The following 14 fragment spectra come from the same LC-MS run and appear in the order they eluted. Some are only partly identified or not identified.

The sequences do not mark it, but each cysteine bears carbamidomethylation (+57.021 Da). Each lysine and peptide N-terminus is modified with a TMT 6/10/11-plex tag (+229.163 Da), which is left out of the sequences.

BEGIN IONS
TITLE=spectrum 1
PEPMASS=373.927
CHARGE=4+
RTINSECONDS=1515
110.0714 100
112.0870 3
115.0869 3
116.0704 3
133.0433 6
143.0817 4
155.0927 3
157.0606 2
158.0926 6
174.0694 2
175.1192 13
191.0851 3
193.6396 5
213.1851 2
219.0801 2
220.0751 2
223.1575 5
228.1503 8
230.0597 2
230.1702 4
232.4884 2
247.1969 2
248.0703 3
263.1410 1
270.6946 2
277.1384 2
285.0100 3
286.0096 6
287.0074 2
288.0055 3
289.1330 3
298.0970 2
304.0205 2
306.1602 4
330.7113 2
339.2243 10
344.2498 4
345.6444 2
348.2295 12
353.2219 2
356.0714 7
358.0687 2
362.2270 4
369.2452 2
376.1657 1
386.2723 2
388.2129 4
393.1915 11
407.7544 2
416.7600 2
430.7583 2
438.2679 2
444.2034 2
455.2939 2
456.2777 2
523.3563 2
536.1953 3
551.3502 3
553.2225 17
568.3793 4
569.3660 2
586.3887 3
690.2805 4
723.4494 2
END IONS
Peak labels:
- 175.1192: y1
- 306.1602: y2
- 393.1915: y3
- 553.2225: y4
- 690.2805: y5
- 345.6444: y5^2+
- 386.2723: b1
- 193.6396: b1^2+
- 277.1384: b2^2+
- 158.0926: y1-17
- 289.1330: y2-17
- 376.1657: y3-17
- 536.1953: y4-17
- 455.2939: b2-98
- 228.1503: b2-98^2+
- 568.3793: b3-98
- 353.2219: b4-98^2+
- 191.0851: SM-28 internal
- 219.0801: SM internal
- 220.0751: CS-28 internal
- 230.0597: CS-18 internal
- 248.0703: CS internal
- 298.0970: HC internal
- 110.0714: Imm-H
- 112.0870: Imm-R-17
- 133.0433: Imm-C(cam)
- 230.1702: tag ion
Potential peptides:
- RS(+79.97)LHHCSMR, probability 0.99
Modifications: phosphorylation on S2
Molecular formula: C54[13C]4H99N21[15N]O18PS2
Source protein: Inactive rhomboid protein 2 (RHBDF2, Q6PJF5)
Location: 142-150
Organism: Homo sapiens

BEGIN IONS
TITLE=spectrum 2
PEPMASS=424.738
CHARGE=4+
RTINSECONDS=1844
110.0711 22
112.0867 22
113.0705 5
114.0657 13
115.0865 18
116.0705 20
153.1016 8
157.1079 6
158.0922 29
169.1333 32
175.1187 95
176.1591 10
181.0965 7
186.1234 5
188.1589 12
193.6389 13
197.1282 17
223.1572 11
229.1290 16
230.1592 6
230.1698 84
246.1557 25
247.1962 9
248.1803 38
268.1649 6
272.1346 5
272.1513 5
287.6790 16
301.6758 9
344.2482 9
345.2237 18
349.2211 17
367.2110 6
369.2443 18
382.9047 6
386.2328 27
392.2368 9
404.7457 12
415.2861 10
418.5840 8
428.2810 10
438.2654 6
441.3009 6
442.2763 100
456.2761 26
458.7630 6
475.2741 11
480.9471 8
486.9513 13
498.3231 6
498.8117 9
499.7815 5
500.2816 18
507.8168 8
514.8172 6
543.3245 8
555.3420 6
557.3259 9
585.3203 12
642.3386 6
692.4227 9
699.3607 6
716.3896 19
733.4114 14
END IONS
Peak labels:
- 175.1187: y1
- 246.1557: y2
- 345.2237: y3
- 442.2763: y4
- 193.6389: b1^2+
- 301.6758: b3^2+
- 716.3896: b5
- 157.1079: y1-18
- 158.0922: y1-17
- 229.1290: y2-17
- 498.8117: y8-98^2+
- 456.2761: b2-17
- 585.3203: b3-17
- 642.3386: b4-17
- 699.3607: b5-17
- 268.1649: PVA internal
- 112.0867: Imm-R-17
- 230.1698: tag ion
Potential peptides:
- RSEGGKT(+79.97)PVAR, probability 0.99
Modifications: phosphorylation on T7
Molecular formula: C63[13C]8H125N20[15N]2O23P
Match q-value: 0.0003
Source protein: Inhibitor of nuclear factor kappa-B kinase-interacting protein (IKBIP, Q70UQ0)
Location: 23-33
Organism: Homo sapiens

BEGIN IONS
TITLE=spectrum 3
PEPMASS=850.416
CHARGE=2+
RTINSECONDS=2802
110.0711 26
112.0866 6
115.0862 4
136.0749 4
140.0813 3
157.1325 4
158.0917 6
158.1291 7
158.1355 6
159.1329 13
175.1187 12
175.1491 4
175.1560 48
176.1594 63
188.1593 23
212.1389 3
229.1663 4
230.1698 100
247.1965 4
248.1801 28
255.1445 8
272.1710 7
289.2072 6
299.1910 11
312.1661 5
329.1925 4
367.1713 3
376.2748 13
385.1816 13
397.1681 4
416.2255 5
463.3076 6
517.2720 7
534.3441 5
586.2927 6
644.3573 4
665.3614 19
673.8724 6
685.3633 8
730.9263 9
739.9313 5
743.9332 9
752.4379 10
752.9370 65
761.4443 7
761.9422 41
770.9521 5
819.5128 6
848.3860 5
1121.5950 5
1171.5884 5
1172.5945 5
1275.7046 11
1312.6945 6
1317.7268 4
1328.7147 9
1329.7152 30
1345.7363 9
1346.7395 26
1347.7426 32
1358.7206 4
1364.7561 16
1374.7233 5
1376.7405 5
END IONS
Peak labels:
- 175.1187: y1
- 272.1710: y2
- 329.1925: y3
- 416.2255: y4
- 517.2720: y5
- 397.1681: b1
- 158.0917: y1-17
- 255.1445: y2-17
- 312.1661: y3-17
- 586.2927: y6-98
- 685.3633: y7-98
- 819.5128: b3-98
- 112.0866: Imm-R-17
- 136.0749: Imm-Y
- 230.1698: tag ion
Potential peptides:
- S(+79.97)YKVS(+79.97)TSGPR, probability 0.85
Modifications: phosphorylation on S1 and phosphorylation on S5
Molecular formula: C62[13C]8H118N16[15N]2O26P2
Source protein: Keratin, type II cytoskeletal 8 (KRT8, P05787)
Location: 9-18
Organism: Homo sapiens

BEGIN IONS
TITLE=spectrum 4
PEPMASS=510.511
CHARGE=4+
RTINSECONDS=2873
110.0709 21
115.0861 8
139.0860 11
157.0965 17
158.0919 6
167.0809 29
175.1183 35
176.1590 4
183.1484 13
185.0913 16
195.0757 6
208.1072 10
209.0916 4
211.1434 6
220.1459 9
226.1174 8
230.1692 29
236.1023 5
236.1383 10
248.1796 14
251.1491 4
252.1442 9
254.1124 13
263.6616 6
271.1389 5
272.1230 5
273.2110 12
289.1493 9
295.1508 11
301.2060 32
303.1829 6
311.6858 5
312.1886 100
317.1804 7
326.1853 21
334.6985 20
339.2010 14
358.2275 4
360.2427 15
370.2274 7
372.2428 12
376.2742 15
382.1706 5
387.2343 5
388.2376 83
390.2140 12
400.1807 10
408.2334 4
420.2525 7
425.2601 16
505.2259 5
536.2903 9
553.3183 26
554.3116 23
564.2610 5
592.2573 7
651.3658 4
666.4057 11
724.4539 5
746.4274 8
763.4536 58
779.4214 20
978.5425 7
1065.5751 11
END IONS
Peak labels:
- 175.1183: y1
- 425.2601: y3
- 553.3183: y4
- 666.4057: y5
- 763.4536: y6
- 978.5425: y8
- 1065.5751: y9
- 301.2060: b1
- 388.2376: b2
- 158.0919: y1-17
- 295.1508: y2-17
- 408.2334: y3-17
- 536.2903: y4-17
- 746.4274: y6-17
- 370.2274: b2-18
- 554.3116: b4-98
- 651.3658: b5-98
- 779.4214: b6-98
- 273.2110: a1
- 360.2427: a2
- 157.0965: SP-28 internal
- 167.0809: SP-18 internal
- 183.1484: PL-28 internal
- 185.0913: SP internal
- 211.1434: PL internal
- 226.1174: PQ internal
- 251.1491: IH internal
- 254.1124: PSS-18 internal
- 272.1230: PSS internal
- 339.2010: QPL internal
- 400.1807: QPSS internal
- 110.0709: Imm-H
- 230.1692: tag ion
Potential peptides:
- ASPS(+79.97)PQPSSQPLQIHR, probability 0.98
Modifications: phosphorylation on S4
Molecular formula: C82[13C]4H141N25[15N]O29P
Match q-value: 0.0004
Source protein: Echinoderm microtubule-associated protein-like 4 (EML4, Q9HC35)
Location: 143-158
Organism: Homo sapiens

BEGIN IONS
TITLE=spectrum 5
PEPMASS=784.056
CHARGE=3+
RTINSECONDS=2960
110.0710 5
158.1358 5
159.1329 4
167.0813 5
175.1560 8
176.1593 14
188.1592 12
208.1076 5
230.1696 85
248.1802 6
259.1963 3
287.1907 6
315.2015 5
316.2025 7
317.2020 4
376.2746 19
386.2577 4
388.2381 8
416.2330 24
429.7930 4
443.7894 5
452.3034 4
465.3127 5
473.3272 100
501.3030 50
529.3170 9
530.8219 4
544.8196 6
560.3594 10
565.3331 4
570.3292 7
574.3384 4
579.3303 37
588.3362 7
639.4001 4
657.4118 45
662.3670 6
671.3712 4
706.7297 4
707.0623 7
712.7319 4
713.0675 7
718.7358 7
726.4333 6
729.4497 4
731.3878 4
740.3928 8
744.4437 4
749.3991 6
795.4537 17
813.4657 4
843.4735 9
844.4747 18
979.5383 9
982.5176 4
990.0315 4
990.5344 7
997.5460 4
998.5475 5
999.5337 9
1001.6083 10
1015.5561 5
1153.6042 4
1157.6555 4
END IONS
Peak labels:
- 376.2746: y1
- 473.3272: y2
- 560.3594: y3
- 657.4118: y4
- 287.1907: b1
- 416.2330: b2
- 529.3170: b3
- 443.7894: b4^2+
- 1001.6083: b5
- 501.3030: b5^2+
- 544.8196: b6^2+
- 639.4001: y4-18
- 726.4333: y5-98
- 813.4657: y6-98
- 997.5460: y8-98
- 1157.6555: b7-98
- 579.3303: b7-98^2+
- 671.3712: b9-98^2+
- 259.1963: a1
- 388.2381: a2
- 230.1696: tag ion
- 998.5475: y8-98 iso1
Potential peptides:
- GEIKDSS(+79.97)PSSS(+79.97)PSPK, probability 0.50
- GEIKDSS(+79.97)PSS(+79.97)SPSPK, probability 0.45
Positional isomers that this scan does not fully resolve.
Source protein: Rab11 family-interacting protein 1 (RAB11FIP1, Q6WKZ4)
Location: 333-347
Organism: Homo sapiens

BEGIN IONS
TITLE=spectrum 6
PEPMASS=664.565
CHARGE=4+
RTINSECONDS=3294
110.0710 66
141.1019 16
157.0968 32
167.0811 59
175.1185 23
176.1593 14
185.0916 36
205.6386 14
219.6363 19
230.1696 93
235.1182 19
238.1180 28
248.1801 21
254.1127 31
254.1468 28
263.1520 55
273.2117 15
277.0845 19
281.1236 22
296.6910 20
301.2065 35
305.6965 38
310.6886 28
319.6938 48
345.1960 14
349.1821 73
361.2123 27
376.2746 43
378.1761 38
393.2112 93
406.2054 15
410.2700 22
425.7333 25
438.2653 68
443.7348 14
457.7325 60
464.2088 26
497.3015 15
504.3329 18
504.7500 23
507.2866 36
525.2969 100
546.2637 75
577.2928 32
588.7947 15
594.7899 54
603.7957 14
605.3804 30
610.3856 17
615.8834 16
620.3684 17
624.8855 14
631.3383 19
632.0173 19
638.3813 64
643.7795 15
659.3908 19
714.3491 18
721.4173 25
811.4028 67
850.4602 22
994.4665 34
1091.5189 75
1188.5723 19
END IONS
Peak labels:
- 175.1185: y1
- 349.1821: y3
- 464.2088: y4
- 577.2928: y5
- 714.3491: y6
- 811.4028: y7
- 406.2054: y7^2+
- 643.7795: y12^2+
- 301.2065: b1
- 438.2653: b2
- 219.6363: b2^2+
- 525.2969: b3
- 263.1520: b3^2+
- 638.3813: b4
- 319.6938: b4^2+
- 393.2112: b5^2+
- 457.7325: b6^2+
- 994.4665: y10-98
- 1091.5189: y11-98
- 546.2637: y11-98^2+
- 1188.5723: y12-98
- 594.7899: y12-98^2+
- 507.2866: b3-18
- 254.1468: b3-18^2+
- 620.3684: b4-18
- 310.6886: b4-18^2+
- 721.4173: b5-64
- 850.4602: b6-64
- 273.2117: a1
- 410.2700: a2
- 497.3015: a3
- 610.3856: a4
- 157.0968: SP-28 internal
- 167.0811: SP-18 internal
- 185.0916: SP internal
- 235.1182: PH internal
- 277.0845: M(+15.99)E internal
- 110.0710: Imm-H
- 230.1696: tag ion
Potential peptides:
- AHSLM(+15.99)ELSPSAPPGGS(+79.97)PHLDSSR, probability 0.99
Modifications: oxidation on M5 and phosphorylation on S16
Molecular formula: C106[13C]4H177N31[15N]O40PS
Source protein: Stromal interaction molecule 1 (STIM1, Q13586)
Location: 593-615
Organism: Homo sapiens

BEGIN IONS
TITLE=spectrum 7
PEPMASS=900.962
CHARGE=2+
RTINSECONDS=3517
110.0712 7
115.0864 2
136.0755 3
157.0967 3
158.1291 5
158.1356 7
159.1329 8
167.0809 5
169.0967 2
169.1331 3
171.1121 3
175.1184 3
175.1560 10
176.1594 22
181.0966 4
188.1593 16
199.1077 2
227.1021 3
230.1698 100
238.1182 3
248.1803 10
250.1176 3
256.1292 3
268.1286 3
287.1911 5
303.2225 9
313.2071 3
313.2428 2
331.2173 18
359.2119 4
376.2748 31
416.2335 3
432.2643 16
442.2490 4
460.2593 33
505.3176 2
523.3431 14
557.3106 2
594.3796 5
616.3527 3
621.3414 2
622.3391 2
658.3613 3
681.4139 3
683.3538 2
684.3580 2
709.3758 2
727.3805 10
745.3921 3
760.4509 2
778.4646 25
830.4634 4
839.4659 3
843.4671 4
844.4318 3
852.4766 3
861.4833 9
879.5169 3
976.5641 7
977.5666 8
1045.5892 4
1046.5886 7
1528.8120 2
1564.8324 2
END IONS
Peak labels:
- 376.2748: y1
- 523.3431: y2
- 594.3796: y3
- 681.4139: y4
- 778.4646: y5
- 879.5169: y6
- 976.5641: y7
- 331.2173: b1
- 460.2593: b2
- 557.3106: b3
- 658.3613: b4
- 760.4509: y5-18
- 1045.5892: y8-98
- 442.2490: b2-18
- 727.3805: b5-98
- 303.2225: a1
- 432.2643: a2
- 238.1182: PSA-18 internal
- 256.1292: PSA internal
- 230.1698: tag ion
- 977.5666: y7 iso1
Potential peptides:
- TEPTS(+79.97)PTPSAFK, probability 0.95
Modifications: phosphorylation on S5
Molecular formula: C72[13C]8H128N15[15N]2O27P
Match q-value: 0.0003
Source protein: Proline and serine-rich protein 1 (PROSER1, Q86XN7)
Location: 609-620
Organism: Homo sapiens

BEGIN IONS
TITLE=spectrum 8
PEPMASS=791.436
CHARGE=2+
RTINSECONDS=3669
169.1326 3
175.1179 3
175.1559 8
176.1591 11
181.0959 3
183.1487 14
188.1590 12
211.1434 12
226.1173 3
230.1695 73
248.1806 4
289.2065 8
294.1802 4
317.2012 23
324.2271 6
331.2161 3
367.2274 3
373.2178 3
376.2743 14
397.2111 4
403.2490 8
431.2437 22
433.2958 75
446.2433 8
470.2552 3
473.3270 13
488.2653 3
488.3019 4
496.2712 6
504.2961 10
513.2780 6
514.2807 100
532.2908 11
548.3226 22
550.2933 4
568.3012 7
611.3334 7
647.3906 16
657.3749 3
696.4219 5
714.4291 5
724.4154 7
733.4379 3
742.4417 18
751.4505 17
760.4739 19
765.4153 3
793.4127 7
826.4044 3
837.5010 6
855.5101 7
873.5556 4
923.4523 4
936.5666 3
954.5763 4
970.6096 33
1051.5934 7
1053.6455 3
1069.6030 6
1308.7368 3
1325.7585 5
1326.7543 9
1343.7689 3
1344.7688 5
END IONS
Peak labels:
- 376.2743: y1
- 433.2958: y2
- 548.3226: y3
- 647.3906: y4
- 760.4739: y5
- 873.5556: y6
- 970.6096: y7
- 317.2012: b1
- 431.2437: b2
- 1053.6455: y8-98
- 514.2807: b3-98
- 611.3334: b4-98
- 724.4154: b5-98
- 837.5010: b6-98
- 936.5666: b7-98
- 1051.5934: b8-98
- 289.2065: a1
- 403.2490: a2
- 742.4417: p-98^2+
- 183.1487: PI-28 internal
- 211.1434: PI internal
- 324.2271: PIL internal
- 230.1695: tag ion
Potential peptides:
- SNT(+79.97)PILVDGK, probability 0.99
Modifications: phosphorylation on T3
Molecular formula: C61[13C]8H119N14[15N]2O23P
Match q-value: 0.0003
Source protein: Glucose-6-phosphate isomerase (GPI, P06744)
Location: 107-116
Organism: Homo sapiens

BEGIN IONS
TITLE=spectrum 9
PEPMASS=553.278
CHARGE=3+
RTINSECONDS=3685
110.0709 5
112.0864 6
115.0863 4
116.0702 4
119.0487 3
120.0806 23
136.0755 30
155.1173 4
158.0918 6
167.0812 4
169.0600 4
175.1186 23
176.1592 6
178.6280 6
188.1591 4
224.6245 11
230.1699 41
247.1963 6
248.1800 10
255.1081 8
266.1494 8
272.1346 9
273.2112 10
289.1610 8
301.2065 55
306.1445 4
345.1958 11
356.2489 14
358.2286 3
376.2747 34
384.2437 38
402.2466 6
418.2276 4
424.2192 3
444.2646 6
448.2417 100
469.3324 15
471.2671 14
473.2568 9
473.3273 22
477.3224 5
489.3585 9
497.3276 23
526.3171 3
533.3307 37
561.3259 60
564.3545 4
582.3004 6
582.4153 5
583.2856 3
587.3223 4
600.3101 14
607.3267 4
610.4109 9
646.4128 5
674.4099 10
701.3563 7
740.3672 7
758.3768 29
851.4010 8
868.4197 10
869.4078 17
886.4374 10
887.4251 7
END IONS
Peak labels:
- 175.1186: y1
- 289.1610: y2
- 402.2466: y3
- 301.2065: b1
- 448.2417: b2
- 561.3259: b3
- 674.4099: b4
- 158.0918: y1-17
- 272.1346: y2-17
- 471.2671: y4-98
- 600.3101: y5-98
- 701.3563: y6-98
- 758.3768: y7-98
- 886.4374: y8-98
- 384.2437: b2-64
- 497.3276: b3-64
- 610.4109: b4-64
- 273.2112: a1
- 533.3307: a3
- 646.4128: a4
- 112.0864: Imm-R-17
- 230.1699: tag ion
Potential peptides:
- AM(+15.99)LLQGTES(+79.97)LNR, probability 0.98
Modifications: oxidation on M2 and phosphorylation on S9
Molecular formula: C63[13C]4H118N18[15N]O25PS
Source protein: Vesicle transport through interaction with t-SNAREs homolog 1B (VTI1B, Q9UEU0)
Location: 130-141
Organism: Homo sapiens

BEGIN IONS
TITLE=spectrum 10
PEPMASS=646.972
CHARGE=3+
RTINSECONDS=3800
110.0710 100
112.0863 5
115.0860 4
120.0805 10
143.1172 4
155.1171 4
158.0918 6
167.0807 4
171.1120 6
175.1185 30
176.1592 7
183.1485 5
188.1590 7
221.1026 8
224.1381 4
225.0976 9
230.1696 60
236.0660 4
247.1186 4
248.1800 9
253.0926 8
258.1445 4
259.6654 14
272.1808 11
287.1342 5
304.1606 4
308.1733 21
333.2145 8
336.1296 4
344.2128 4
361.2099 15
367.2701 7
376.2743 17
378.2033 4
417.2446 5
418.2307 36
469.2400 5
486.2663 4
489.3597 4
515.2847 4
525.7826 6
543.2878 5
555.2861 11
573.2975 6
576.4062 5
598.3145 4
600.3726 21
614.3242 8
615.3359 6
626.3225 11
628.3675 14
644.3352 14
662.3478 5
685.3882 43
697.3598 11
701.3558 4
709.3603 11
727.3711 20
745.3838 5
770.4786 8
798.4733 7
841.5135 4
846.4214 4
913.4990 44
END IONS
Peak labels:
- 175.1185: y1
- 304.1606: y2
- 417.2446: y3
- 361.2099: b1
- 418.2307: b2
- 515.2847: b3
- 628.3675: b4
- 685.3882: b5
- 798.4733: b6
- 913.4990: b7
- 525.7826: b8^2+
- 158.0918: y1-17
- 287.1342: y2-17
- 486.2663: y4-98
- 573.2975: y5-98
- 644.3352: y6-98
- 333.2145: a1
- 600.3726: a4
- 770.4786: a6
- 143.1172: LG-28 internal
- 171.1120: LG internal
- 225.0976: DH-28 internal
- 253.0926: DH internal
- 110.0710: Imm-H
- 112.0863: Imm-R-17
- 230.1696: tag ion
Potential peptides:
- MGPLGLDHM(+15.99)ASS(+79.97)IER, probability 0.70
- MGPLGLDHM(+15.99)AS(+79.97)SIER, probability 0.25
Positional isomers that this scan does not fully resolve.
Source protein: Heterogeneous nuclear ribonucleoprotein M (HNRNPM, P52272)
Location: 457-471
Organism: Homo sapiens

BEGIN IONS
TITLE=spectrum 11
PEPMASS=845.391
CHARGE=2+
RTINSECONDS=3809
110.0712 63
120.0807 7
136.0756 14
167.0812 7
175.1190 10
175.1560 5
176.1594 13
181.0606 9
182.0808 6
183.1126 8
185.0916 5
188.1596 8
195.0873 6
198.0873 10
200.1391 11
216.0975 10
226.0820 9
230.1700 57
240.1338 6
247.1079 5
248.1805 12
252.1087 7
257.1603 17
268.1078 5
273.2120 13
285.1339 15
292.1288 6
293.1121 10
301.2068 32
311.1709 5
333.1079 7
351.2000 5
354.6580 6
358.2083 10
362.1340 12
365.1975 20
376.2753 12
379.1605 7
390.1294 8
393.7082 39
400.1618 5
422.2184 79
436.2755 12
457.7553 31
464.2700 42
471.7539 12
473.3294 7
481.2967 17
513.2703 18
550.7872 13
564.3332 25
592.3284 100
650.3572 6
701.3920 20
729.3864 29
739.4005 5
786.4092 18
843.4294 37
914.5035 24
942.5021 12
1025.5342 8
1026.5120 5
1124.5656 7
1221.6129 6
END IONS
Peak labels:
- 182.0808: y1
- 301.2068: b1
- 464.2700: b2
- 592.3284: b3
- 729.3864: b4
- 786.4092: b5
- 843.4294: b6
- 422.2184: b6^2+
- 942.5021: b7
- 471.7539: b7^2+
- 550.7872: b9^2+
- 292.1288: y2-18
- 293.1121: y2-17
- 379.1605: y3-98
- 1025.5342: b8-18
- 1026.5120: b8-17
- 513.2703: b8-18^2+
- 273.2120: a1
- 436.2755: a2
- 564.3332: a3
- 701.3920: a4
- 914.5035: a7
- 195.0873: HG internal
- 252.1087: HGG internal
- 110.0712: Imm-H
- 136.0756: Imm-Y
- 230.1700: tag ion
Potential peptides:
- AYQHGGVTGLS(+79.97)QY, probability 0.85
- AYQHGGVT(+79.97)GLSQY, probability 0.05
Positional isomers that this scan does not fully resolve.
Modifications: phosphorylation on S11
Molecular formula: C69[13C]4H110N18[15N]O25P
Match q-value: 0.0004
Source protein: Regulator of nonsense transcripts 1 (UPF1, Q92900)
Location: 1117-1129
Organism: Homo sapiens

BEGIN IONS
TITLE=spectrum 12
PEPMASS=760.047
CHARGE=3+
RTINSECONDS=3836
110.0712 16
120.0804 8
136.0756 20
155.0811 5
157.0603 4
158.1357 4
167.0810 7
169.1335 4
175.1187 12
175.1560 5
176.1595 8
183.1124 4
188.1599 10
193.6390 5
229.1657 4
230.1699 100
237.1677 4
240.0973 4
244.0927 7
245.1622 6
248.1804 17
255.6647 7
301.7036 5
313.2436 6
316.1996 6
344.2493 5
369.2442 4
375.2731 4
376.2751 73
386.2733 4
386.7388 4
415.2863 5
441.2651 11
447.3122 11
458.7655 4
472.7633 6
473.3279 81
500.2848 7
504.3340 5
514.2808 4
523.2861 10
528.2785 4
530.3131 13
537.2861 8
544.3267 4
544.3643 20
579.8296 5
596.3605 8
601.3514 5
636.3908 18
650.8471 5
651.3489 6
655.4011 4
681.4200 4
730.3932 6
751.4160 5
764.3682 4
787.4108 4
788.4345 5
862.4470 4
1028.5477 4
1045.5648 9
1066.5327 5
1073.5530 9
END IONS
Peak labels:
- 376.2751: y1
- 473.3279: y2
- 237.1677: y2^2+
- 636.3908: y3
- 751.4160: y4
- 386.2733: b1
- 193.6390: b1^2+
- 862.4470: y5-18
- 500.2848: b2-17
- 472.7633: b7-98^2+
- 1073.5530: b8-98
- 537.2861: b8-98^2+
- 650.8471: b10-98^2+
- 136.0756: Imm-Y
- 230.1699: tag ion
- 651.3489: b10-98^2+ iso1
Potential peptides:
- RMISTGS(+79.97)ELNEDYPK, probability 0.55
- RMIST(+79.97)GSELNEDYPK, probability 0.25
- RMIS(+79.97)TGSELNEDYPK, probability 0.20
Positional isomers that this scan does not fully resolve.
Source protein: Ubiquitin carboxyl-terminal hydrolase 37 (USP37, Q86T82)
Location: 207-221
Organism: Homo sapiens

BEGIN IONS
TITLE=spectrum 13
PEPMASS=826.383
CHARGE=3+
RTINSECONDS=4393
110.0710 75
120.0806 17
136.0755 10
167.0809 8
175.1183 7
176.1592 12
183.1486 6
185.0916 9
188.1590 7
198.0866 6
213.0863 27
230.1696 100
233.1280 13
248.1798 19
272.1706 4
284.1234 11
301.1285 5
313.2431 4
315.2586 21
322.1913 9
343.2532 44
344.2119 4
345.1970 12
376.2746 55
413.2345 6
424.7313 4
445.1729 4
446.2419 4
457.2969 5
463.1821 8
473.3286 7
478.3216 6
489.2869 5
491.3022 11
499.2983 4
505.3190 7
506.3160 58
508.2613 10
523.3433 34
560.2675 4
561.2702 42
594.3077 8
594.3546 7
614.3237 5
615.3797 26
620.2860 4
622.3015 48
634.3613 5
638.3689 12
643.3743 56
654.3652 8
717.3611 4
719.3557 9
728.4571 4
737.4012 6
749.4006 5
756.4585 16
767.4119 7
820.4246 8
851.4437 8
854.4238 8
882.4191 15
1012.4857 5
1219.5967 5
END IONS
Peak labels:
- 376.2746: y1
- 491.3022: y2
- 654.3652: y3
- 345.1970: b1
- 508.2613: b2
- 622.3015: b3
- 719.3557: b4
- 882.4191: b5
- 737.4012: y4-98
- 851.4437: y5-98
- 594.3077: a3
- 854.4238: a5
- 463.1821: PYSD internal
- 136.0755: Imm-Y
- 230.1696: tag ion
Potential peptides:
- DYNPYPYSDAINT(+79.97)YDK, probability 0.95
Modifications: phosphorylation on T13
Molecular formula: C104[13C]8H160N21[15N]2O38P
Source protein: CLIP-associating protein 1 (CLASP1, Q7Z460)
Location: 1263-1278
Organism: Homo sapiens

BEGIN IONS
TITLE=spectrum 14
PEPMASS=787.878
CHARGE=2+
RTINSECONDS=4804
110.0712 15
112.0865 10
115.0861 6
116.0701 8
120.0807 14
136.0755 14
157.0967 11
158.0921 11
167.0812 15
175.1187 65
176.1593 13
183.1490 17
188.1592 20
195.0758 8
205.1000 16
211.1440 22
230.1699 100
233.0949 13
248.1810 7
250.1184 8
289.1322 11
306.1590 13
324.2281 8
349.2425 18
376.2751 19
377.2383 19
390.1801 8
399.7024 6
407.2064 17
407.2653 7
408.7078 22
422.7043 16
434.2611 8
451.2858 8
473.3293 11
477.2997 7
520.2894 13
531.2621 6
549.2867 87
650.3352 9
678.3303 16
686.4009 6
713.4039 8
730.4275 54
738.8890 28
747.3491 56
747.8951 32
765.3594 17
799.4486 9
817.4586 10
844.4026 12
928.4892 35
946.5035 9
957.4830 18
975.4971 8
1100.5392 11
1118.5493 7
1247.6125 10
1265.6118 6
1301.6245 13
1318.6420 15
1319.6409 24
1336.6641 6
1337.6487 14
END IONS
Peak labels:
- 175.1187: y1
- 306.1590: y2
- 407.2064: y3
- 520.2894: y4
- 730.4275: y6
- 377.2383: b1
- 434.2611: b2
- 549.2867: b3
- 678.3303: b4
- 158.0921: y1-17
- 289.1322: y2-17
- 390.1801: y3-17
- 713.4039: y6-17
- 799.4486: y7-98
- 928.4892: y8-98
- 1100.5392: y10-98
- 747.3491: b5-98
- 844.4026: b6-98
- 957.4830: b7-98
- 349.2425: a1
- 650.3352: a4
- 738.8890: p-98^2+
- 183.1490: PL-28 internal
- 205.1000: TM-28 internal
- 211.1440: PL internal
- 233.0949: TM internal
- 324.2281: PLL internal
- 112.0865: Imm-R-17
- 120.0807: Imm-F
- 230.1699: tag ion
Potential peptides:
- FGDES(+79.97)PLLTMR, probability 0.99
Modifications: phosphorylation on S5
Molecular formula: C63[13C]4H109N15[15N]O23PS
Source protein: BTB/POZ domain-containing protein 7 (BTBD7, Q9P203)
Location: 718-728
Organism: Homo sapiens

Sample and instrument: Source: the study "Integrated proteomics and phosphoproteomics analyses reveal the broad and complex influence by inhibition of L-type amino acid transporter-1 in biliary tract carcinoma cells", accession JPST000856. The sample comes from Homo sapiens. Experimental condition: strain: KKU-100; material: biliary tract cancer cells; extract: IMAC phosphopeptide enrichment. Digest: trypsin. MS used: Q Exactive.